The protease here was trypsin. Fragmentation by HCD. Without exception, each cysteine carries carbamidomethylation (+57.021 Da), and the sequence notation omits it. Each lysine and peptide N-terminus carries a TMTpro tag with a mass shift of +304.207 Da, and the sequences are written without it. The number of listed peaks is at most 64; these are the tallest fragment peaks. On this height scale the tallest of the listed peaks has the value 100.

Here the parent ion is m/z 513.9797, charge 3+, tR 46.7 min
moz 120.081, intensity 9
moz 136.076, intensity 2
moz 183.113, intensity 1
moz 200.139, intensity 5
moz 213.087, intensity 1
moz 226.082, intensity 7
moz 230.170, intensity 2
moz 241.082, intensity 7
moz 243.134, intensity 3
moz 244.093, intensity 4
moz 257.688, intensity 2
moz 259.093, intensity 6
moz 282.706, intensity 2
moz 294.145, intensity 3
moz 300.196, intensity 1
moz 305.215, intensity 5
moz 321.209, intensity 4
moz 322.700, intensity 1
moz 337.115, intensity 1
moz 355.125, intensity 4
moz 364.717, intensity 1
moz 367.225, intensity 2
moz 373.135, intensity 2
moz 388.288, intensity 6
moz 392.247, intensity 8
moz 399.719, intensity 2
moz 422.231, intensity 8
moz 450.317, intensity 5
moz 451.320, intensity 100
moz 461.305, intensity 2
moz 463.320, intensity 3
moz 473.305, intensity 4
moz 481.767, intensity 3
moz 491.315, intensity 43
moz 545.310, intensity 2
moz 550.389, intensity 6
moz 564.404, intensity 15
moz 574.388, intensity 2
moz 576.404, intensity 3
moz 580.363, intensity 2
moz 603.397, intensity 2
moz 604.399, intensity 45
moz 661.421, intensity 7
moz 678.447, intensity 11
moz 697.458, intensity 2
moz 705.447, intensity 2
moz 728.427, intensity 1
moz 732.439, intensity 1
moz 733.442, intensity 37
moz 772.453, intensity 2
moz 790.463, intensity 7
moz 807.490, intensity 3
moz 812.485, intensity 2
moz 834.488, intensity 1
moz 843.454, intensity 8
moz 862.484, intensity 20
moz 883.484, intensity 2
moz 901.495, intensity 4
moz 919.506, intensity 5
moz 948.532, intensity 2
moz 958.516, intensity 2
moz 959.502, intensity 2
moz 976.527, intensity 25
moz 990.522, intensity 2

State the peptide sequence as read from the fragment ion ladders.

Neutral precursor mass: 1538.917 Da, from m/z 513.9797 at charge 3+.

y series from the C-terminal end, starting value H2O + H+ (19.018):
y1 451.320: +432.302 = K(+304.21)
y2 564.404: +113.084 = L/I
y3 678.447: +114.043 = N
y4 807.490: +129.043 = E
How far from the last y ion to MH+? 732.43 = a stretch that the mass alone does not identify

b ions in order from the N-terminus, measured from a proton (1.007):
b1 392.247: +391.240 = S with the terminal +304.21
b2 491.315: +99.068 = V
b3 604.399: +113.084 = L/I
b4 733.442: +129.043 = E
b5 862.484: +129.042 = E
b6 976.527: +114.043 = N
What remains between the final b ion and the whole peptide (MH+, less water)? 545.39 = perhaps K(+304.21) + L/I (order unknown)

The matched peptide reads SVIEENIK and has a calculated mass of 1538.917 Da. Caveat: nothing in these steps tells L from I.

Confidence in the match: 99%
Matched peaks: 226.08 -> int(EN-H2O); 241.08 -> int(EE-H2O); 243.13 -> int(IE); 244.09 -> int(EN); 259.09 -> int(EE); 282.71 -> y2++; 305.22 -> intact tag; 355.13 -> int(EEN-H2O); 373.14 -> int(EEN); 392.25 -> b1; 451.32 -> y1; 463.32 -> a2; 473.31 -> b2-H2O; 491.32 -> b2; 564.40 -> y2; 576.40 -> a3; 604.40 -> b3; 661.42 -> y3-NH3; 678.45 -> y3; 705.45 -> a4; 733.44 -> b4; 790.46 -> y4-NH3; 807.49 -> y4; 834.49 -> a5; 862.48 -> b5; 919.51 -> y5-NH3; 948.53 -> a6; 958.52 -> b6-H2O; 959.50 -> b6-NH3; 976.53 -> b6